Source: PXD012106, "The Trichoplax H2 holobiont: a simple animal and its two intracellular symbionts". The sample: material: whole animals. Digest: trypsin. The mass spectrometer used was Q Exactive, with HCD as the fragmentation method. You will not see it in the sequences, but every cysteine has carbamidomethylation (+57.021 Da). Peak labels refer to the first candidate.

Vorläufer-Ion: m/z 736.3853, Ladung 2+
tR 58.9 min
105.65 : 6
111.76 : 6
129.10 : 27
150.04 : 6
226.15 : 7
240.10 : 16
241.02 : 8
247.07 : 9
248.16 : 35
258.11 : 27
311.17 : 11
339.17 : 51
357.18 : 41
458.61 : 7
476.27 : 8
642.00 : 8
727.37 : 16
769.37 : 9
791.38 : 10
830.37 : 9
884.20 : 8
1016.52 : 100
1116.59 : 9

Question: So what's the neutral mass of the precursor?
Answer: 1470.756 Da, the result of (m/z minus 1.00728) times 2.

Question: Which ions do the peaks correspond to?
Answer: {"1016.52": "y9+", "339.17": "b3-H2O+", "357.18": "b3+", "248.16": "y2+", "129.10": "y1-H2O+", "258.11": "b2+", "240.10": "b2-H2O+", "727.37": "precursor-H2O++", "791.38": "y7+", "476.27": "y4+", "226.15": "internal PK"}

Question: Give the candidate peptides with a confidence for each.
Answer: EQVVPKGEEVETK 99%